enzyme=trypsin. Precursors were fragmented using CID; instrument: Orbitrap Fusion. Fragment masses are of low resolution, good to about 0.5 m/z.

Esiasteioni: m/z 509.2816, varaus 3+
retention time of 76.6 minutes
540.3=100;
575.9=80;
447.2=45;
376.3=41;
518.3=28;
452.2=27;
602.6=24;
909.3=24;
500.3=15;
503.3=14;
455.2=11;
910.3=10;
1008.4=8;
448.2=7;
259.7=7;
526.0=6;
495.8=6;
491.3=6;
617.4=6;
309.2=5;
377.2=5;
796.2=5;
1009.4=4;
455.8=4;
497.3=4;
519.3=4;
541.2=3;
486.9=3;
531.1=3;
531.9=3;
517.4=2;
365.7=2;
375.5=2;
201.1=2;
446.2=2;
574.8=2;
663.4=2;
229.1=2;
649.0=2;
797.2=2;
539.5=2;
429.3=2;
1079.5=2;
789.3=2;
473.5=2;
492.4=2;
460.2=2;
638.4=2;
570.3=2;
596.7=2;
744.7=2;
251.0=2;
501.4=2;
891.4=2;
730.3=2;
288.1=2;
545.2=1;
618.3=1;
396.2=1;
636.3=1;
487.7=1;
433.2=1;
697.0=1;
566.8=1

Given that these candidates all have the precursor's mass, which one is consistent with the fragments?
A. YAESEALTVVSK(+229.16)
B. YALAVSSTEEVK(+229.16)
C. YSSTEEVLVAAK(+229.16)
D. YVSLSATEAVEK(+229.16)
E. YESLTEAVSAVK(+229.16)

Which one? C, YSSTEEVLVAAK(+229.16). The b and y ions that match come to 2 for A, 3 for B, 15 for C, 2 for D and 3 for E.

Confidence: secure
Fragment assignments:
| m/z | ion |
|---|---|
| 259.7 | y3²⁺ |
| 309.2 | y4²⁺ |
| 365.7 | y5²⁺ |
| 376.3 | y1 |
| 377.2 | y1 isotope |
| 446.2 | b8-H2O²⁺ |
| 447.2 | y2 |
| 448.2 | y2 isotope |
| 455.2 | b8²⁺ |
| 495.8 | b9-H2O²⁺ |
| 500.3 | y3-H2O |
| 501.4 | y3-H2O isotope |
| 503.3 | precursor-H2O³⁺ |
| 518.3 | y3 |
| 519.3 | y3 isotope |
| 540.3 | b10²⁺ |
| 575.9 | b11²⁺ |
| 617.4 | y4 |
| 618.3 | y4 isotope |
| 796.2 | b7 |
| 797.2 | b7 isotope |
| 909.3 | b8 |
| 910.3 | b8 isotope |
| 1008.4 | b9 |
| 1009.4 | b9 isotope |